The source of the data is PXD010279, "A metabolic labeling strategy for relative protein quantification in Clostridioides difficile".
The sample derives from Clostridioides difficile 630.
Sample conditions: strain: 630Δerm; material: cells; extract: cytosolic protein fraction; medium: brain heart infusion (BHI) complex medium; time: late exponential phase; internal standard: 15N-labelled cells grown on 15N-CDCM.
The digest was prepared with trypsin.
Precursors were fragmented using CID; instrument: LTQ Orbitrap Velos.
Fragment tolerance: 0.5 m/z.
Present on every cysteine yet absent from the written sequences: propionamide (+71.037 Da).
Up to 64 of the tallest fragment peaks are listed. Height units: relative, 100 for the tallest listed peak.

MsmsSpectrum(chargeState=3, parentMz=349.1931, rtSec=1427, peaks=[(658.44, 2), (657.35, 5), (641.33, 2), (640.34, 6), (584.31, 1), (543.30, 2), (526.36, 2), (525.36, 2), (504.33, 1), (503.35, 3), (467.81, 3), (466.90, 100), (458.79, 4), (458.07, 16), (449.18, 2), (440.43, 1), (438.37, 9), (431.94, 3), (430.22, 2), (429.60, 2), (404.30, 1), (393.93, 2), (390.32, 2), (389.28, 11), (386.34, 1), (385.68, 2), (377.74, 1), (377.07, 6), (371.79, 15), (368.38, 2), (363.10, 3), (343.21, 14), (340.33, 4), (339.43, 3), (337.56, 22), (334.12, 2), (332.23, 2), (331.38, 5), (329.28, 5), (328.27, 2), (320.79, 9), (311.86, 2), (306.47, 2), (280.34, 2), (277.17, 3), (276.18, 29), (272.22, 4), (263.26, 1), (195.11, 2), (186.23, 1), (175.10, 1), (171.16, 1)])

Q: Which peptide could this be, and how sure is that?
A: LGKEDNLTR (0.98)

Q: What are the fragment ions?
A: 195.11 = y3++; 272.22 = b5++; 276.18 = y2; 329.28 = b6++; 343.21 = precursor-H2O+++; 385.68 = b7++; 389.28 = y3; 390.32 = y3 M+1; 438.37 = y7++; 466.90 = y8++; 503.35 = y4; 543.30 = b5; 640.34 = b6-NH3; 641.33 = b6-NH3 M+1; 657.35 = b6; 658.44 = b6 M+1

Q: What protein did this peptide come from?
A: Iron-dependent hydrogenase (CD630_08930, Q18A87), residues 22 to 30.

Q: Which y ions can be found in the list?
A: y2, y3, y4, y7 and y8.

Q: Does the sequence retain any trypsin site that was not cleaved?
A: 1 missed, following K3.

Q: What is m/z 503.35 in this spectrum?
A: m/z 503.35, ion y4, the last 4 residues (NLTR), charge 1+.